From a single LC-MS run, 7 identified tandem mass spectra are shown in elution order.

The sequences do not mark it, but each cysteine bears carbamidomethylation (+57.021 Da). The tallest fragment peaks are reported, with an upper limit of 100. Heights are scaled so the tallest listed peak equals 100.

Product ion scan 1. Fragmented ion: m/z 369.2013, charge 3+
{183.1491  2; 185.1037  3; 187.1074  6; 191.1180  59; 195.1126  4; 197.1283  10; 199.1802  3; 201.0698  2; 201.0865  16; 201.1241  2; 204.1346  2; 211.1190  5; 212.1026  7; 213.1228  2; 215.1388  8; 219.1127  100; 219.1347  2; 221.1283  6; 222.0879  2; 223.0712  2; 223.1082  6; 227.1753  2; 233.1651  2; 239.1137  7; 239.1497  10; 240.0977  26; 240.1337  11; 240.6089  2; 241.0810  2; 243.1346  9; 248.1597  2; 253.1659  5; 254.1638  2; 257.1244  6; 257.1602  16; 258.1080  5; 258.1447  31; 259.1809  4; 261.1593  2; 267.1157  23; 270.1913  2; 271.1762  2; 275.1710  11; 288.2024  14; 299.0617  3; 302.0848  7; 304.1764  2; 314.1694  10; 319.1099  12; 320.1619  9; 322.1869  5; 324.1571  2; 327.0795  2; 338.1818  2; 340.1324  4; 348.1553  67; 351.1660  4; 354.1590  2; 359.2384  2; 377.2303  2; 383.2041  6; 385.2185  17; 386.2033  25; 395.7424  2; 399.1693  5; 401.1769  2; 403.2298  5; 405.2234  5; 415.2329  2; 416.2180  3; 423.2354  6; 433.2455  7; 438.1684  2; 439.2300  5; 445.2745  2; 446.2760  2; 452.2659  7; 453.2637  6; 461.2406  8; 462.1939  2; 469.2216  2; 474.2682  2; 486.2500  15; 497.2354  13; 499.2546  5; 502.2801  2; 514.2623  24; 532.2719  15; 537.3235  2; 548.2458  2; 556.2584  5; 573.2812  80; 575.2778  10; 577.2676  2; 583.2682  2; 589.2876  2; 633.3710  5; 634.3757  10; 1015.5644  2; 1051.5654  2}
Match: FAELLEQQK
P(correct): 99%
Modifications: none
Ion assignments: y2 = 275.1710; y3 = 403.2298; y4 = 532.2719; b2 = 219.1127; b3 = 348.1553; b4 = 461.2406; y2-H2O = 257.1602; y2-NH3 = 258.1447; y3-H2O = 385.2185; y3-NH3 = 386.2033; y4-H2O = 514.2623; a2 = 191.1180; a3 = 320.1619; a4 = 433.2455; int(AEL) = 314.1694; int(LEQQ) = 499.2546

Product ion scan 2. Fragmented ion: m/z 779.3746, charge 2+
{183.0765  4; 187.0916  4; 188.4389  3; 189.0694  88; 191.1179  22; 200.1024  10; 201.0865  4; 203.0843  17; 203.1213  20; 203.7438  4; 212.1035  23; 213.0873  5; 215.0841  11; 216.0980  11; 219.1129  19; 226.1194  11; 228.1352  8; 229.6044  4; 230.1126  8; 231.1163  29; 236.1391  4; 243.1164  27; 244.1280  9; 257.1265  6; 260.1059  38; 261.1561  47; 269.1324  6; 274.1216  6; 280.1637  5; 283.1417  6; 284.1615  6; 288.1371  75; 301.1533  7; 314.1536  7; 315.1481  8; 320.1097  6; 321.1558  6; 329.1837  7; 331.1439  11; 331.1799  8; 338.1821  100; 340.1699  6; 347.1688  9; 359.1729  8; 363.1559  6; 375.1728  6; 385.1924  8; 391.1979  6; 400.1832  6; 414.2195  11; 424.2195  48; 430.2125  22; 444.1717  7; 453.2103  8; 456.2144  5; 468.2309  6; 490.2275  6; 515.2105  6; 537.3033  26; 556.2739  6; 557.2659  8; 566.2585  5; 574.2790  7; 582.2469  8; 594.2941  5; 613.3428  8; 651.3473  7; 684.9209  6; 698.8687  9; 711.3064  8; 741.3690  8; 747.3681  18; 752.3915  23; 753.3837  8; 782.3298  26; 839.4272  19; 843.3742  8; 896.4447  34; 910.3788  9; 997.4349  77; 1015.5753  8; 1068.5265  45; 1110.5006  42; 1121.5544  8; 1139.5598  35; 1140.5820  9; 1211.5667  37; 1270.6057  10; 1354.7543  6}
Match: GMVMAATGSTNLYNK
P(correct): 99%
Modifications: none
Ion assignments: y2 = 261.1561; y3 = 424.2195; y4 = 537.3033; y5 = 651.3473; y6 = 752.3915; y7 = 839.4272; y8 = 896.4447; y10 = 1068.5265; y11 = 1139.5598; y12 = 1270.6057; b2 = 189.0694; b3 = 288.1371; y2-NH3 = 244.1280; y11-H2O = 1121.5544; int(ATG-H2O) = 212.1035; int(ATG) = 230.1126; int(MAA) = 274.1216; int(TNL) = 329.1837; int(NLY) = 391.1979

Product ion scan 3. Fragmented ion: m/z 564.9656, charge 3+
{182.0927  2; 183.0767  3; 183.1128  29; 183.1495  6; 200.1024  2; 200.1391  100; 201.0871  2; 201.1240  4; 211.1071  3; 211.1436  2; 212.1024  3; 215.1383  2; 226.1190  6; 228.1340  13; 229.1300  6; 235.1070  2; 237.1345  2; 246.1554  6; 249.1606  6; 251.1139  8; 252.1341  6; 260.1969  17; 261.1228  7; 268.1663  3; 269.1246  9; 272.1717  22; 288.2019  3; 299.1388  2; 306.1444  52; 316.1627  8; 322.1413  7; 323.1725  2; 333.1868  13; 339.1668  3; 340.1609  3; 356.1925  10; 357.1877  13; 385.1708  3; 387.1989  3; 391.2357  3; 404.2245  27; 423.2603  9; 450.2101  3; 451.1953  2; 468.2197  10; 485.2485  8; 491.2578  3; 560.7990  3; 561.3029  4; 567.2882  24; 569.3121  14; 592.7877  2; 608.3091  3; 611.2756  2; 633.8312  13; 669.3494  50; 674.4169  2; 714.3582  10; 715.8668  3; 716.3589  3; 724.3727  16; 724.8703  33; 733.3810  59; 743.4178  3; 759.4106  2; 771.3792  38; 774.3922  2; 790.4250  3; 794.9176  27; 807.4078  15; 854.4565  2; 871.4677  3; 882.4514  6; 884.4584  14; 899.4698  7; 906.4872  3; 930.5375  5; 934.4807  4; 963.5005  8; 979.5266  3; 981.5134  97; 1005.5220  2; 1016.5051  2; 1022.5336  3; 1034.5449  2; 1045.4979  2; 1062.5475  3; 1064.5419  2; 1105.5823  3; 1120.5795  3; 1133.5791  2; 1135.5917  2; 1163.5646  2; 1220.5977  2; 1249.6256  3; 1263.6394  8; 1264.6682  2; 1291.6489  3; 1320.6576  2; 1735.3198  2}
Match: NLQAERPLGFYASAR
P(correct): 99%
Modifications: none
Ion assignments: y2 = 246.1554; y3 = 333.1868; y4 = 404.2245; y5 = 567.2882; y6 = 714.3582; y7 = 771.3792; y8 = 884.4584; y9 = 981.5134; y9++ = 491.2578; y10++ = 569.3121; y11++ = 633.8312; y12++ = 669.3494; y13++ = 733.3810; b2 = 228.1340; b3 = 356.1925; b9 = 979.5266; b13++ = 724.3727; y2-NH3 = 229.1300; y3-NH3 = 316.1627; y4-NH3 = 387.1989; y9-H2O = 963.5005; y10-NH3 = 1120.5795; y10-NH3++ = 560.7990; y11-NH3 = 1249.6256; y12-NH3 = 1320.6576; y13-NH3++ = 724.8703; b2-NH3 = 211.1071; b3-NH3 = 339.1668; a2 = 200.1391; int(AE-H2O) = 183.0767; int(PL-CO) = 183.1495; int(QA) = 200.1024; int(AE) = 201.0871; int(PL) = 211.1436; int(YA) = 235.1070; int(PLG) = 268.1663; int(YAS) = 322.1413; int(AER) = 357.1877; int(QAER) = 485.2485

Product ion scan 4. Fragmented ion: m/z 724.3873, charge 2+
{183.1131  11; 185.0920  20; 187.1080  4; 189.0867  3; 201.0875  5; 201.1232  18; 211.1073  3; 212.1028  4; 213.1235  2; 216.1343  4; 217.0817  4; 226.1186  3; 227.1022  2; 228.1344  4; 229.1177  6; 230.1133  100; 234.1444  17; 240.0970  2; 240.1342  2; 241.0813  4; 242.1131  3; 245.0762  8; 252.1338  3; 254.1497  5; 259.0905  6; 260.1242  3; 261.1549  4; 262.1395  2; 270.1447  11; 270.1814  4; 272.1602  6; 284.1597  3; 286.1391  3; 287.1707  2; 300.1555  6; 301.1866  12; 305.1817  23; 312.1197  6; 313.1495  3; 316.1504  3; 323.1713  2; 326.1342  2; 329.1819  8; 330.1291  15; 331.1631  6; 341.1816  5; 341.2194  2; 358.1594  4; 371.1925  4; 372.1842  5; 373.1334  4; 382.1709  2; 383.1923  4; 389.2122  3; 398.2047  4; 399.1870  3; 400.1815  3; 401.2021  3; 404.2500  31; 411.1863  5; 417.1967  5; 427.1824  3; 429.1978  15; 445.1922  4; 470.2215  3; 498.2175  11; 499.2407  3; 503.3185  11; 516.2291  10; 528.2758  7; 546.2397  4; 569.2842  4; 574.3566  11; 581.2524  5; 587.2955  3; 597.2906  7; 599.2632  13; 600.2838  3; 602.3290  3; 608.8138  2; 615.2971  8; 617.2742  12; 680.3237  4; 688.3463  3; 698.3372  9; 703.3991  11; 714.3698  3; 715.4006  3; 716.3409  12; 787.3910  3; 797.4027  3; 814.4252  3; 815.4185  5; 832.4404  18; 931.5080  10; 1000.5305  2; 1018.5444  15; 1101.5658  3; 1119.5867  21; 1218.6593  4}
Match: SAAVTSVEEAVVASK
P(correct): 99%
Modifications: none
Ion assignments: y2 = 234.1444; y3 = 305.1817; y4 = 404.2500; y5 = 503.3185; y6 = 574.3566; y7 = 703.3991; y8 = 832.4404; y9 = 931.5080; y10 = 1018.5444; y11 = 1119.5867; y12 = 1218.6593; b3 = 230.1133; b4 = 329.1819; y2-H2O = 216.1343; y3-H2O = 287.1707; y8-H2O = 814.4252; y8-NH3 = 815.4185; y10-H2O = 1000.5305; b3-H2O = 212.1028; a4 = 301.1866; int(VT-H2O) = 183.1131; int(SV) = 187.1080; int(TS) = 189.0867; int(EA) = 201.0875; int(VT) = 201.1232; int(VE-H2O) = 211.1073; int(VE) = 229.1177; int(EE-H2O) = 241.0813; int(AVT-H2O) = 254.1497; int(EE) = 259.0905; int(AVV) = 270.1814; int(AVT) = 272.1602; int(EAV) = 300.1555; int(EEA-H2O) = 312.1197; int(SVE) = 316.1504; int(EEA) = 330.1291; int(AVVA) = 341.2194; int(VEE) = 358.1594; int(TSVE) = 417.1967; int(VEEA) = 429.1978; int(SVEE) = 445.1922

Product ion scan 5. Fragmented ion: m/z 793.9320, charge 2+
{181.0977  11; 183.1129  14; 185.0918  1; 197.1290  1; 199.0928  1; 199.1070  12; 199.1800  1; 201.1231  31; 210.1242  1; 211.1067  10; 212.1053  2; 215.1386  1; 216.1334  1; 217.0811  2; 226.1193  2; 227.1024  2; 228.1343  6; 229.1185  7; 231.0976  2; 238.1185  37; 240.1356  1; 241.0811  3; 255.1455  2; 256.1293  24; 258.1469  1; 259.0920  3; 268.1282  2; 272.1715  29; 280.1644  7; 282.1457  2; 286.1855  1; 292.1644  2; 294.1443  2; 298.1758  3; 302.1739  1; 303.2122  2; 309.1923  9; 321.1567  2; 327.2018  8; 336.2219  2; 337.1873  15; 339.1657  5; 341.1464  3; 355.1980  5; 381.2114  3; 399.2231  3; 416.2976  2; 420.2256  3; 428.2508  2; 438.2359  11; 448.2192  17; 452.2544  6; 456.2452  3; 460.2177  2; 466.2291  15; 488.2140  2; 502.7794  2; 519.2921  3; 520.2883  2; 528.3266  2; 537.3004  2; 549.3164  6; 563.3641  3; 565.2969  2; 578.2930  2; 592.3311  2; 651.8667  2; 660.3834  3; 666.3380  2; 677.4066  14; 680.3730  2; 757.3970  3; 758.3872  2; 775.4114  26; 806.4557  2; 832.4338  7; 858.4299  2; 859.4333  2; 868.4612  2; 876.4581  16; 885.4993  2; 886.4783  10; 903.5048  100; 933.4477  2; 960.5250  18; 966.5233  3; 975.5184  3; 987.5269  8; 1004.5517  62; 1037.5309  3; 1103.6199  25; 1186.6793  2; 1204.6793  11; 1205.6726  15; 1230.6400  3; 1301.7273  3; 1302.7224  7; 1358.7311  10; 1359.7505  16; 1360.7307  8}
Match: EVGPTVTPENFLRK
P(correct): 99%
Modifications: none
Ion assignments: y2 = 303.2122; y3 = 416.2976; y4 = 563.3641; y5 = 677.4066; y6 = 806.4557; y7 = 903.5048; y7++ = 452.2544; y8 = 1004.5517; y8++ = 502.7794; y9 = 1103.6199; y10 = 1204.6793; y11 = 1301.7273; y12 = 1358.7311; b2 = 229.1185; y2-NH3 = 286.1855; y5-NH3 = 660.3834; y7-H2O = 885.4993; y7-NH3 = 886.4783; y8-NH3 = 987.5269; y10-H2O = 1186.6793; b2-H2O = 211.1067; b3-H2O = 268.1282; b5-H2O = 466.2291; b6-H2O = 565.2969; b7-H2O = 666.3380; a2 = 201.1231; a3 = 258.1469; int(PT-H2O) = 181.0977; int(PT) = 199.1070; int(PE) = 227.1024; int(GPT-H2O) = 238.1185; int(GPT) = 256.1293; int(PTV-H2O) = 280.1644; int(PTV) = 298.1758; int(PEN) = 341.1464; int(VGPT) = 355.1980; int(PTVT) = 399.2231; int(PENF) = 488.2140; int(PENFLR) = 757.3970; y10 isotope = 1205.6726

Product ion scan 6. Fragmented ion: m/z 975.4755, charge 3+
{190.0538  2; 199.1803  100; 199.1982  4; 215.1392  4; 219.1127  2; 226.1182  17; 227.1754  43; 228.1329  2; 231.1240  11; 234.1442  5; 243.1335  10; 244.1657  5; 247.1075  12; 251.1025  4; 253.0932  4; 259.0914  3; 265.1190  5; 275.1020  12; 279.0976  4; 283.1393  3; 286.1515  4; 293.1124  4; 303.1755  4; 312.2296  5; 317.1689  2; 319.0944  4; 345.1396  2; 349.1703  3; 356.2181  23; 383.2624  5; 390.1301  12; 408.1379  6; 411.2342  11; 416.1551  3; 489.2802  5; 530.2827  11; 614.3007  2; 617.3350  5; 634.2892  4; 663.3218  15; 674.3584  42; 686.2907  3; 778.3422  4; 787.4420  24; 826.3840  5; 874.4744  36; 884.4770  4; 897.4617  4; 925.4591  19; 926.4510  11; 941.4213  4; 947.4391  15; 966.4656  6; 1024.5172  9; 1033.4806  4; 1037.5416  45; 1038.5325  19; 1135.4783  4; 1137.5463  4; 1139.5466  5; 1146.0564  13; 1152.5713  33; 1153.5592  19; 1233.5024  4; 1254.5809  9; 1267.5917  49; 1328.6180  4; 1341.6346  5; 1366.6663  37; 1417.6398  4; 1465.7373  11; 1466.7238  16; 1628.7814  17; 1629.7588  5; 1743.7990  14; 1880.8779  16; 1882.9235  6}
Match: LIEYDPQGKHDYVVDDYSLGQSVQR
P(correct): 99%
Modifications: none
Ion assignments: y2 = 303.1755; y4 = 489.2802; y5 = 617.3350; y6 = 674.3584; y7 = 787.4420; y8 = 874.4744; y9 = 1037.5416; y10 = 1152.5713; y11 = 1267.5917; y11++ = 634.2892; y12 = 1366.6663; y13 = 1465.7373; y14 = 1628.7814; y15 = 1743.7990; y16 = 1880.8779; y18++ = 1033.4806; y20++ = 1146.0564; b2 = 227.1754; b3 = 356.2181; y2-NH3 = 286.1515; y20-NH3++ = 1137.5463; a2 = 199.1803; int(IE-CO) = 215.1392; int(PQ) = 226.1182; int(VQ) = 228.1329; int(IE) = 243.1335; int(YS) = 251.1025; int(HD) = 253.0932; int(EY-CO) = 265.1190; int(EY-H2O) = 275.1020; int(YD) = 279.0976; int(PQG) = 283.1393; int(EY) = 293.1124; int(EYD-H2O) = 390.1301; int(EYD) = 408.1379; int(PQGK) = 411.2342; int(HDY) = 416.1551; int(PQGKHD) = 663.3218

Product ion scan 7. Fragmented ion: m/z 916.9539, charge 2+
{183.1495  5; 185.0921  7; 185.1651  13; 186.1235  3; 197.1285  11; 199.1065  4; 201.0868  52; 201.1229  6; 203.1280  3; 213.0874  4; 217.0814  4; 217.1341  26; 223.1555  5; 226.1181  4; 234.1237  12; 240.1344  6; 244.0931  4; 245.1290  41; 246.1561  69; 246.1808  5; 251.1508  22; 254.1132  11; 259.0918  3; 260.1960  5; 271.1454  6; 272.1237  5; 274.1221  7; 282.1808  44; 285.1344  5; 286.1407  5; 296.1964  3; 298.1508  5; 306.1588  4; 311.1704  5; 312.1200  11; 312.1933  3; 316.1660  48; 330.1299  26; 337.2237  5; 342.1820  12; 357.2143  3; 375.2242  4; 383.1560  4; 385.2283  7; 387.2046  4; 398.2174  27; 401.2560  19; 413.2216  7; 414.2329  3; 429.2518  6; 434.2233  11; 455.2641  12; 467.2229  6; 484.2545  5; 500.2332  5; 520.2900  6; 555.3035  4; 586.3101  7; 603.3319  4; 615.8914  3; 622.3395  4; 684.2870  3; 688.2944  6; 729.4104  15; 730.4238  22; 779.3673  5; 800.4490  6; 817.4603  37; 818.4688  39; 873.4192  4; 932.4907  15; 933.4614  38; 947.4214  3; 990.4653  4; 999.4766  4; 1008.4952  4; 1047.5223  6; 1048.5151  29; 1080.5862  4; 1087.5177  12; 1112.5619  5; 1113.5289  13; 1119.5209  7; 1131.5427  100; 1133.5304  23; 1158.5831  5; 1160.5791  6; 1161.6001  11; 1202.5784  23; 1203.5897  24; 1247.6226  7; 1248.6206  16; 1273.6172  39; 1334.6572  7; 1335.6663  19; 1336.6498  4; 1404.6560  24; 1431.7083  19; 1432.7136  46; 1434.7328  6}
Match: FPALMAAPTPGPGTYDAR
P(correct): 99%
Modifications: none
Ion assignments: y2 = 246.1561; y7 = 779.3673; y9++ = 467.2229; y11 = 1131.5427; y12 = 1202.5784; y13 = 1273.6172; y14 = 1404.6560; b2 = 245.1290; b3 = 316.1660; b4 = 429.2518; y11-H2O = 1113.5289; a2 = 217.1341; a4 = 401.2560; int(AAP) = 240.1344; int(MAA) = 274.1221; int(PAL) = 282.1808; int(ALMA) = 387.2046; int(PALM) = 413.2216; y12 isotope = 1203.5897

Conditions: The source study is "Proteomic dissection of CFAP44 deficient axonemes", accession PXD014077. The origin of the sample is Leishmania mexicana MHOM/GT/2001/U1103. Experimental condition: strain: MHOM/GT/2001/U1103 Cas9 T7; material: flagellar skeletons (axonemes) of promastigotes; genotype: parental (Cas9 T7); extract: detergent- and salt-insoluble flagellar skeleton fraction. Peptides were produced with trypsin as the protease. Acquired on Q Exactive with HCD.